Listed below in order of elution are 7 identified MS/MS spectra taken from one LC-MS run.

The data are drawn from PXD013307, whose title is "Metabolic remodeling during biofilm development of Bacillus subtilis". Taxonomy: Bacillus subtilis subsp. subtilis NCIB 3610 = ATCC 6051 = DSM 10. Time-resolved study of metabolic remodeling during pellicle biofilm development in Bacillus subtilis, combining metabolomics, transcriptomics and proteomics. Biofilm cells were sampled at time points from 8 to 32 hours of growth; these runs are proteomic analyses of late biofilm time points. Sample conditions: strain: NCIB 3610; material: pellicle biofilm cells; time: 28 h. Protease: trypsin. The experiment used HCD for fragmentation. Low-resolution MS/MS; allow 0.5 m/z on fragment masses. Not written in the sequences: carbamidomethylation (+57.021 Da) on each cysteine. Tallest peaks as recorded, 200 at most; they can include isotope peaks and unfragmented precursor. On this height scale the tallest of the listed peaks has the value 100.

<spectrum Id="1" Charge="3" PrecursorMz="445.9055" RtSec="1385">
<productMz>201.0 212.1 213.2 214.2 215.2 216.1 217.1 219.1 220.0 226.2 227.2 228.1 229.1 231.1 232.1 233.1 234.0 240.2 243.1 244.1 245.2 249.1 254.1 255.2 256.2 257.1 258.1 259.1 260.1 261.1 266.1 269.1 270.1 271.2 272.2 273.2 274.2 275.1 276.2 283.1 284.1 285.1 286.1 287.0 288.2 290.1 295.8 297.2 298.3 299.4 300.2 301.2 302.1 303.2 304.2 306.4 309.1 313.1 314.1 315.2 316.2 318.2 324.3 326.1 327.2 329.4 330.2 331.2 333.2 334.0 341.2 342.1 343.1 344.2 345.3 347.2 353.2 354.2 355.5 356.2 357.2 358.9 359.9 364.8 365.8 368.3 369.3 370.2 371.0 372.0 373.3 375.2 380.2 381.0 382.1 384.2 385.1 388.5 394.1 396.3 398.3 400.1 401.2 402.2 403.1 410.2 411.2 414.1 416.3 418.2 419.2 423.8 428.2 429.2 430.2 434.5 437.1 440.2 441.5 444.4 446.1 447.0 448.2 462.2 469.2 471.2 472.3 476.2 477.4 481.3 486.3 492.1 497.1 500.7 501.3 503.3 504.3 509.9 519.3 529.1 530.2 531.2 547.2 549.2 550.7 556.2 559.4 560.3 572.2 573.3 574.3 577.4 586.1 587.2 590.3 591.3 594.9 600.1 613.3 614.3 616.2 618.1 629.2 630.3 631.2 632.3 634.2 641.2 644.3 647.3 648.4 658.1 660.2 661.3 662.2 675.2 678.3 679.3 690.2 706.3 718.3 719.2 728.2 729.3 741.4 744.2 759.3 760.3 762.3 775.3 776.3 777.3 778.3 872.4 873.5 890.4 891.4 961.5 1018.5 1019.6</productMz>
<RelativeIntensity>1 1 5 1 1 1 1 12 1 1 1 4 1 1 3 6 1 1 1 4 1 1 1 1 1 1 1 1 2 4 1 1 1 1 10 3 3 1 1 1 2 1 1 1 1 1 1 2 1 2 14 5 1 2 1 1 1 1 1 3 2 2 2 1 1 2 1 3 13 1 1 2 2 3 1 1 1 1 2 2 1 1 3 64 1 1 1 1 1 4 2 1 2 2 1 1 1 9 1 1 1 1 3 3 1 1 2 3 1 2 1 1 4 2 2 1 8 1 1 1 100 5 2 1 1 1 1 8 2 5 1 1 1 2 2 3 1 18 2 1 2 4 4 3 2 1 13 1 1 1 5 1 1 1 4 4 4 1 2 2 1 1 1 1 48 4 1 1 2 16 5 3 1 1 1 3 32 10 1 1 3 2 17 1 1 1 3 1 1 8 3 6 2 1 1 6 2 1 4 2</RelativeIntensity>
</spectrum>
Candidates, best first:
1. FAVGADGAGSTVRK, 99%
Cleavages seen: 8 of 13; Measured neutral mass: 1334.695 Da
Fragment annotation: 219.1 -> b2+ | 364.8 -> b9-H2O++ | 375.2 -> b4+ | 388.5 -> y8++ | 481.3 -> y10++ | 503.3 -> y4+ | 504.3 -> y4+ 13C | 509.9 -> y11++ | 559.4 -> y12++ | 590.3 -> y5+ | 647.3 -> y6+ | 648.4 -> y6+ 13C | 728.2 -> b9-H2O+ | 729.3 -> b9-H2O+ 13C | 775.3 -> y8+ | 776.3 -> y8+ 13C | 890.4 -> y9+ | 891.4 -> y9+ 13C | 1018.5 -> y11+ | 1019.6 -> y11+ 13C

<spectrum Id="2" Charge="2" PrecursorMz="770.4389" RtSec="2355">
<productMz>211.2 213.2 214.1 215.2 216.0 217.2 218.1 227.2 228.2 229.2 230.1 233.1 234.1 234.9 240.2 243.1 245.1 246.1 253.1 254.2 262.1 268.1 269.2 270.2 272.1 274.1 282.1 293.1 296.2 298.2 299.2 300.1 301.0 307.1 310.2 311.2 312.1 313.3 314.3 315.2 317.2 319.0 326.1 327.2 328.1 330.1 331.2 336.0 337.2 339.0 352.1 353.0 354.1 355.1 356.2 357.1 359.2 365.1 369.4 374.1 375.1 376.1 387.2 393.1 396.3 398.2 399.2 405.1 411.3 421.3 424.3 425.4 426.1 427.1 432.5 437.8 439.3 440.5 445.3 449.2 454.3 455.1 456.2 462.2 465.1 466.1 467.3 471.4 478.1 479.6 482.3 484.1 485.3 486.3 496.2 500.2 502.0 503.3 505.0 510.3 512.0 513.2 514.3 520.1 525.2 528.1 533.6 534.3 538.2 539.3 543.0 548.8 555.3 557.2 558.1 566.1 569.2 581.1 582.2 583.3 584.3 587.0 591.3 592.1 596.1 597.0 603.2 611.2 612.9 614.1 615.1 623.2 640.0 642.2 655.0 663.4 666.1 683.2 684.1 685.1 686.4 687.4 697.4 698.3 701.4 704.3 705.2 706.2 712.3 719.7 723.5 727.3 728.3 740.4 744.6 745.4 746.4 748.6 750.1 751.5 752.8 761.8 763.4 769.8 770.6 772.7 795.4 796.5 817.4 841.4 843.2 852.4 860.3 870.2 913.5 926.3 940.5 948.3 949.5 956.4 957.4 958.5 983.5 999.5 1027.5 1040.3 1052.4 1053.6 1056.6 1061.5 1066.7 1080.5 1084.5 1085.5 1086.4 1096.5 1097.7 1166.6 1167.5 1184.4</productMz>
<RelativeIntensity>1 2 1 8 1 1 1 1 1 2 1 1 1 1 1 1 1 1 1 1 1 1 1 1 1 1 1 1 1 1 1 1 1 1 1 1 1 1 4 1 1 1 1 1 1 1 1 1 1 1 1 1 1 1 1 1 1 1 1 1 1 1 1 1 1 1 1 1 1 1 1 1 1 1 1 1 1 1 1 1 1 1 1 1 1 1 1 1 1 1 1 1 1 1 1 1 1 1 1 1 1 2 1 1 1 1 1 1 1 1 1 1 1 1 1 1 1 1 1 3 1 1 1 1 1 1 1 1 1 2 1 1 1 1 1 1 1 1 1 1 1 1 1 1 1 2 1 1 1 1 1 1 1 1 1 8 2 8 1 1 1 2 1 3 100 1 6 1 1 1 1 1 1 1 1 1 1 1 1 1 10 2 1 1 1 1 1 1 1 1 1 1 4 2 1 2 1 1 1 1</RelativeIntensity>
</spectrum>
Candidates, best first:
1. TLVLRPDMTGPIAR, 99%
Cleavages seen: 8 of 13; Measured neutral mass: 1538.863 Da
Fragment annotation: 215.2 -> b2+ | 246.1 -> y2+ | 296.2 -> b3-H2O+ | 314.3 -> b3+ | 359.2 -> y3+ | 456.2 -> y4+ | 496.2 -> y5-NH3+ | 513.2 -> y5+ | 514.3 -> y5+ 13C | 555.3 -> a5+ | 583.3 -> b5+ | 584.3 -> b5+ 13C | 614.1 -> y11++ | 663.4 -> b6-NH3+ | 745.4 -> y7+ | 746.4 -> y7+ 13C | 795.4 -> b7+ | 796.5 -> b7+ 13C | 957.4 -> y9+ | 958.5 -> y9+ 13C | 1027.5 -> b9+ | 1084.5 -> b10+ | 1085.5 -> b10+ 13C | 1096.5 -> y10-NH3+ | 1097.7 -> y10-NH3+ 13C

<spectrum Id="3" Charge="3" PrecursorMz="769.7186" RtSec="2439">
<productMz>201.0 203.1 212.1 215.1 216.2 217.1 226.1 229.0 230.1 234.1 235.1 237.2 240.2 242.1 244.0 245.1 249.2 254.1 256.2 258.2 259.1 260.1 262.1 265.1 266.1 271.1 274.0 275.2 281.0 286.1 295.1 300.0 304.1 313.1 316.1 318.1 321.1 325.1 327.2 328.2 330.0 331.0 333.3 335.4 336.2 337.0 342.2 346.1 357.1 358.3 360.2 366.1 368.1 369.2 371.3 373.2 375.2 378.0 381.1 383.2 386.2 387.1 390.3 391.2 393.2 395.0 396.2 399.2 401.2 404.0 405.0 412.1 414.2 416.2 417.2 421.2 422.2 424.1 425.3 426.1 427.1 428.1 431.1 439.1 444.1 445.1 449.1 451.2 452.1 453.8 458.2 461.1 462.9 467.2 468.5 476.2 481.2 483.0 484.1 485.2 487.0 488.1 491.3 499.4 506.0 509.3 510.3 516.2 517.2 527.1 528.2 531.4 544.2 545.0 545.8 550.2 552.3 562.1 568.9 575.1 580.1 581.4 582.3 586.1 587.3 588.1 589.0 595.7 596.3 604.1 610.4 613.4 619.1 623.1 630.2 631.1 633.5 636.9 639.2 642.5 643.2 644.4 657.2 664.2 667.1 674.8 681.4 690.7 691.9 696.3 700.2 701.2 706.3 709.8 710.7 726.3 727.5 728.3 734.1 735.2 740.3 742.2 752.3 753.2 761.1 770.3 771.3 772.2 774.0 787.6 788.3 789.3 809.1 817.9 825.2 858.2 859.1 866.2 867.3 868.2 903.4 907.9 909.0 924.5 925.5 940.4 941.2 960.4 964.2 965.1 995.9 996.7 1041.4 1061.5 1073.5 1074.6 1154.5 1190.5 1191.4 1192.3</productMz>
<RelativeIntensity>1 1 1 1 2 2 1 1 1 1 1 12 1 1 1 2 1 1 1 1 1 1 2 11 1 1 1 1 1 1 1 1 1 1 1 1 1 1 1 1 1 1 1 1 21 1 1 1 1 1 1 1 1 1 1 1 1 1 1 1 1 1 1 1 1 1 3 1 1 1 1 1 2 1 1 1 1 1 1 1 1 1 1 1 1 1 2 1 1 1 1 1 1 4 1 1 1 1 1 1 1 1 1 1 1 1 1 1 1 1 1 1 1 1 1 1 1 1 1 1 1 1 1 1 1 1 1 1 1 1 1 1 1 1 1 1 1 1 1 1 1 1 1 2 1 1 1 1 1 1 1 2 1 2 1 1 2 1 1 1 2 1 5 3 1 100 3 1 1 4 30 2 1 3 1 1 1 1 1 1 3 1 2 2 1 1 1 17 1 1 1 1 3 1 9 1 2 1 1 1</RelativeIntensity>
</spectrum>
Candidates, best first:
1. ADIQM[+15.9949]VSENIEHHSAIVLER, 90%
Cleavages seen: 5 of 19; Measured neutral mass: 2306.134 Da
Fragment annotation: 304.1 -> y2+ | 417.2 -> y3+ | 787.6 -> y7+ | 817.9 -> y14++ | 924.5 -> y8+ | 925.5 -> y8+ 13C

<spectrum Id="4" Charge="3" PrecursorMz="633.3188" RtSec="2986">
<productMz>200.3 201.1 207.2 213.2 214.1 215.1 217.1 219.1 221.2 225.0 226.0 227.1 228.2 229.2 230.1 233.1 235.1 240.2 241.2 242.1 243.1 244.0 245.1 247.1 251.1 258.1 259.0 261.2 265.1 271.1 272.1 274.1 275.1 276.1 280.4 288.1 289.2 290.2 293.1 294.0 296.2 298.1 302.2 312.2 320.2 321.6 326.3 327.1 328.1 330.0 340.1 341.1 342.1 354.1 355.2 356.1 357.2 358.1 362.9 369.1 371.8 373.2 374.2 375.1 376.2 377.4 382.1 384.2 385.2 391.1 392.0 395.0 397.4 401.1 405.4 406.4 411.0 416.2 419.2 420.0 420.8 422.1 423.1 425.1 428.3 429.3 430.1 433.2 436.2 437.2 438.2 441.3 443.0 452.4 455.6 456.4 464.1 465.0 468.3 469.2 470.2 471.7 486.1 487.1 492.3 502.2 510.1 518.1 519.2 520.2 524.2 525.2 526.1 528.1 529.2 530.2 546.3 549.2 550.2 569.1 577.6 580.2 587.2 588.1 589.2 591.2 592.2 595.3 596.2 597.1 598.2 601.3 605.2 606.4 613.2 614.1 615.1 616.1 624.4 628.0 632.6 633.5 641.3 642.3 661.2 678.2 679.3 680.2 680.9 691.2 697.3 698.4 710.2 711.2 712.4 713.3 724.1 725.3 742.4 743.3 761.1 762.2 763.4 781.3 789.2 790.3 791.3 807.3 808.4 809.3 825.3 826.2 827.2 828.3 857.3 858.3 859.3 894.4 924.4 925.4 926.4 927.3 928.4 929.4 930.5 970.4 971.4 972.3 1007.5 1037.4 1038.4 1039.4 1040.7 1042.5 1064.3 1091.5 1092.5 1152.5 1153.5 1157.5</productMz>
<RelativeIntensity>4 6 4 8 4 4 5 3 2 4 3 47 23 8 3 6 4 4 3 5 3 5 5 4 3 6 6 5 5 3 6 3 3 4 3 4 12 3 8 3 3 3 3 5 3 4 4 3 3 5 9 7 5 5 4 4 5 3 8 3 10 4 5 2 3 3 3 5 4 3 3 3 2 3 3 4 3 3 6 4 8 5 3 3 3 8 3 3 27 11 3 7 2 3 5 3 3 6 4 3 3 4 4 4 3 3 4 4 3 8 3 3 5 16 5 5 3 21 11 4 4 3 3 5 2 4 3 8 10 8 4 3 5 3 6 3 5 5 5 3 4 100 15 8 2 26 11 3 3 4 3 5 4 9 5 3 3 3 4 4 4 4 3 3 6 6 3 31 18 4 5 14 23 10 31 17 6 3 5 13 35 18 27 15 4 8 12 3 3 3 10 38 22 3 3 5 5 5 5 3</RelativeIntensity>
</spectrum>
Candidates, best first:
1. RNLGSLTDAYEEIFNR, 99%
Cleavages seen: 11 of 15; Measured neutral mass: 1896.935 Da
Fragment annotation: 272.1 -> y2-NH3+ | 289.2 -> y2+ | 371.8 -> b7++ | 384.2 -> b3+ | 429.3 -> b8++ | 436.2 -> y3+ | 528.1 -> b5+ | 529.2 -> b5+ 13C | 549.2 -> y4+ | 641.3 -> b6+ | 642.3 -> b6+ 13C | 678.2 -> y5+ | 679.3 -> y5+ 13C | 742.4 -> b7+ | 790.3 -> y6-NH3+ | 791.3 -> y6-NH3+ 13C | 807.3 -> y6+ | 808.4 -> y6+ 13C | 857.3 -> b8+ | 858.3 -> b8+ 13C | 928.4 -> b9+ | 929.4 -> b9+ 13C | 970.4 -> y7+ | 1091.5 -> b10+

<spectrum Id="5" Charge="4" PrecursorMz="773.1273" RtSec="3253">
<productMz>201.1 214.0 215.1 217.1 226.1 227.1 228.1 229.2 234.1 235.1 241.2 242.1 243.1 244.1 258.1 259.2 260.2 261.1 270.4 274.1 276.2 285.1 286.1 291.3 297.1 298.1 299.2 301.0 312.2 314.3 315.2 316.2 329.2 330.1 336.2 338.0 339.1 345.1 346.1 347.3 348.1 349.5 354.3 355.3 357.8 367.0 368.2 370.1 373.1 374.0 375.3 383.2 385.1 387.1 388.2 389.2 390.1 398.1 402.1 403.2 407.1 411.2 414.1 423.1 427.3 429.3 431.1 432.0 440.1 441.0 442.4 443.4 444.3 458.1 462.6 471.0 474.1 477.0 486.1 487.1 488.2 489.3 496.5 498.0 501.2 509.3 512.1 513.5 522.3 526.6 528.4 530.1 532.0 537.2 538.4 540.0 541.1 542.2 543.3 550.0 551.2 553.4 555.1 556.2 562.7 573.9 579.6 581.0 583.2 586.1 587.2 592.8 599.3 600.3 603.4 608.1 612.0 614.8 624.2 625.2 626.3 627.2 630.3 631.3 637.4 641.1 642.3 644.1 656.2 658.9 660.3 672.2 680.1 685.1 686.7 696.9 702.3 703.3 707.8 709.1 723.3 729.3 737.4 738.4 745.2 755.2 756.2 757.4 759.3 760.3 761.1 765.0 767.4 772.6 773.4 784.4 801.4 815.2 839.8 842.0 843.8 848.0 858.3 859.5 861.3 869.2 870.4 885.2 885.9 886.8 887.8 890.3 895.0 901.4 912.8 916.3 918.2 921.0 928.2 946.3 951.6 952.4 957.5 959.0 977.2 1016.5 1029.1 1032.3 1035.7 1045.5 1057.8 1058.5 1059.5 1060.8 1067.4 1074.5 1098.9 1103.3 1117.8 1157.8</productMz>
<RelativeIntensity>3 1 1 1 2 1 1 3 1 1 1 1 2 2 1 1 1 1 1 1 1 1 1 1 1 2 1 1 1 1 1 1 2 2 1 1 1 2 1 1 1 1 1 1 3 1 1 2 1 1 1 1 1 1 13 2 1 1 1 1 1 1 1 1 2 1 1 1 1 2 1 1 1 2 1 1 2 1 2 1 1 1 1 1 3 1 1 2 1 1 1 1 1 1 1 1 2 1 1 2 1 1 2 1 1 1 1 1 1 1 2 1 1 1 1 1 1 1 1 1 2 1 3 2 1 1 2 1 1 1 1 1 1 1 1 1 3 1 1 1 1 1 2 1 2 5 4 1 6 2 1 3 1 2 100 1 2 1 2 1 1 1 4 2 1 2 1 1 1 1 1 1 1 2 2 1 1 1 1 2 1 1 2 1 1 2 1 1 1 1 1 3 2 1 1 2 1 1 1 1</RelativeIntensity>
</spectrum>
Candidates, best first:
1. FPQLTDVSFQSQNHTWDTVVEEIPGSK, 99%
Cleavages seen: 14 of 26; Measured neutral mass: 3088.480 Da
Fragment annotation: 234.1 -> y2+ | 345.1 -> a3+ | 373.1 -> b3+ | 388.2 -> y4+ | 389.2 -> y4+ 13C | 486.1 -> b4+ | 501.2 -> y5+ | 587.2 -> b5+ | 630.3 -> y6+ | 631.3 -> y6+ 13C | 702.3 -> b6+ | 703.3 -> b6+ 13C | 759.3 -> y7+ | 760.3 -> y7+ 13C | 801.4 -> b7+ | 858.3 -> y8+ | 859.5 -> y8+ 13C | 957.5 -> y9+ | 959.0 -> b16++ | 1016.5 -> b17++ | 1058.5 -> y10+ | 1059.5 -> y10+ 13C

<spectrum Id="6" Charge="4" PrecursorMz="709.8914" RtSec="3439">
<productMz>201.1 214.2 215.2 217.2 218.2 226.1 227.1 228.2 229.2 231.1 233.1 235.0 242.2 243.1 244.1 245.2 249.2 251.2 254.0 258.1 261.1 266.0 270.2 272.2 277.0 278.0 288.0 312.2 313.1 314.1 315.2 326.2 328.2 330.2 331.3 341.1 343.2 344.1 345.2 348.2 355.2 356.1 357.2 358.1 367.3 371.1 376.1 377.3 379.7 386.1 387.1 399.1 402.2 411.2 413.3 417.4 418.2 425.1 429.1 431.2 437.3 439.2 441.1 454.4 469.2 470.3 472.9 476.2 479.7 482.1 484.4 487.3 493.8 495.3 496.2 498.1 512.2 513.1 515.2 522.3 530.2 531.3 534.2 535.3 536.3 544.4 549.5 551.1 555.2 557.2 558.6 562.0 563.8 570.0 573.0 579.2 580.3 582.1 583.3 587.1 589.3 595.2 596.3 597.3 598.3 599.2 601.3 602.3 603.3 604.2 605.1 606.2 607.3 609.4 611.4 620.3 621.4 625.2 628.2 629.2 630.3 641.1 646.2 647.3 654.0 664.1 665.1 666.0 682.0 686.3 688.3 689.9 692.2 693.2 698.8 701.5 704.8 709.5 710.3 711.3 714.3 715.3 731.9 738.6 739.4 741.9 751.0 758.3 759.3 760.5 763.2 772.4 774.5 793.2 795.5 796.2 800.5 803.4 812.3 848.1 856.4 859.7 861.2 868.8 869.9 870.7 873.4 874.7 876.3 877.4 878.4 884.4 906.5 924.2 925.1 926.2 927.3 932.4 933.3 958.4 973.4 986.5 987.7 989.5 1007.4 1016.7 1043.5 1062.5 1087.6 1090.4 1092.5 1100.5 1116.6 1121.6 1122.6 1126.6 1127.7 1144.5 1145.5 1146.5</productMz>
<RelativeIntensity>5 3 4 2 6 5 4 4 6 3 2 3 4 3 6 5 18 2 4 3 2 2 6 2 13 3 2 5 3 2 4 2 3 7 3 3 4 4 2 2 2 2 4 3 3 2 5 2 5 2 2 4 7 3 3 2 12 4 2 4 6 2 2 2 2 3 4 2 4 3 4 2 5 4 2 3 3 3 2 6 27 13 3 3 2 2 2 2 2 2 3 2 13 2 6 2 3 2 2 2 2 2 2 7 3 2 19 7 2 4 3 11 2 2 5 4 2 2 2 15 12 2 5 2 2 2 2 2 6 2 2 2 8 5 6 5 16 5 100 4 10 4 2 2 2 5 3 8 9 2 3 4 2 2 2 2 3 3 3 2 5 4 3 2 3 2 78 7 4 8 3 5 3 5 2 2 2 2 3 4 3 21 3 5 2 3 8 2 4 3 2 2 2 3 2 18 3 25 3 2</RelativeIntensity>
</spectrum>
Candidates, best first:
1. LYVLDPHLAVQPSGVAGELYIAGAGVAR, 90%
Cleavages seen: 7 of 27; Measured neutral mass: 2835.536 Da
Fragment annotation: 229.2 -> y2-NH3+ | 249.2 -> a2+ | 277.0 -> b2+ | 376.1 -> b3+ | 402.2 -> y4+ | 530.2 -> y6+ | 601.3 -> y7+ | 602.3 -> y7+ 13C | 714.3 -> y8+ | 715.3 -> y8+ 13C | 877.4 -> y9+ | 878.4 -> y9+ 13C

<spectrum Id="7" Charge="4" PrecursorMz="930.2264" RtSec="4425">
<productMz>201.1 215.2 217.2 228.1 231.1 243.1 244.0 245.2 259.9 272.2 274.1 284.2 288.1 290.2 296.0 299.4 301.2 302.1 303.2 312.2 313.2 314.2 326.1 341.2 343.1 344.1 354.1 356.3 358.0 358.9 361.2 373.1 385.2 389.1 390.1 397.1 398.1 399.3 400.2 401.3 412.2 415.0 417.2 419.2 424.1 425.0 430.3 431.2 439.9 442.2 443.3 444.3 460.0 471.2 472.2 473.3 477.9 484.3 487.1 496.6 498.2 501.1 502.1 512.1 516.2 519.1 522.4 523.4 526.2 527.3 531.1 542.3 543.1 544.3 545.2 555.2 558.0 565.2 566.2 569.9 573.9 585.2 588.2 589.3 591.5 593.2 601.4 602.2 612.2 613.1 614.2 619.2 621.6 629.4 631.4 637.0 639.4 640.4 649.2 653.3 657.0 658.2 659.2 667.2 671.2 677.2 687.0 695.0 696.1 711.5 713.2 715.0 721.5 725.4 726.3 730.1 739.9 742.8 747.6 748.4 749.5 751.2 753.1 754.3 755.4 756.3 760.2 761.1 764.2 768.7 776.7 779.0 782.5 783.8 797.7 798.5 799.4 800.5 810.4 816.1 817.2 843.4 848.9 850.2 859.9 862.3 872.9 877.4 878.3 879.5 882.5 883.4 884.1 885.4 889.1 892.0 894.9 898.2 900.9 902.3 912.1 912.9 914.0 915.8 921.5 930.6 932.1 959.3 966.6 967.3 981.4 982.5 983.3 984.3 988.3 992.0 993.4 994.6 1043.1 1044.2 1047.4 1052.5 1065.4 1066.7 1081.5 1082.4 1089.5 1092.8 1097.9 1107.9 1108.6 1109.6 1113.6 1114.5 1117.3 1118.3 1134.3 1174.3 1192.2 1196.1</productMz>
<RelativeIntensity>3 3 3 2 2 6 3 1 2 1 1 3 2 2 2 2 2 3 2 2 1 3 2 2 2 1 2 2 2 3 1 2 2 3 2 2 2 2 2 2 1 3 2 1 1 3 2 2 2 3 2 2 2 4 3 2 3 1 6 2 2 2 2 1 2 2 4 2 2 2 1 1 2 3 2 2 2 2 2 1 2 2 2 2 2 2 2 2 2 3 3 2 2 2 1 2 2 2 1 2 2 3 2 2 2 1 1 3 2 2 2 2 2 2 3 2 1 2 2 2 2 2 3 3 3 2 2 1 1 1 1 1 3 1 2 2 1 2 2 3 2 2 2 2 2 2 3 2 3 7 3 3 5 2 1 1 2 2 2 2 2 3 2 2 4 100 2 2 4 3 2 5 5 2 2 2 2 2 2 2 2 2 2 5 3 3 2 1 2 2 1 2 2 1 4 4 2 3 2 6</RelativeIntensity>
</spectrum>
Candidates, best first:
1. QVDVTQTEAASELITSITSDYEDLNGVIHSAGLIK, 90%
Cleavages seen: 11 of 34; Measured neutral mass: 3716.876 Da
Fragment annotation: 228.1 -> b2+ | 343.1 -> b3+ | 430.3 -> y4+ | 442.2 -> b4+ | 671.2 -> b6+ | 725.4 -> y7+ | 966.6 -> y18++ | 994.6 -> y10+ | 1066.7 -> y20++ | 1108.6 -> y11+ | 1117.3 -> y21++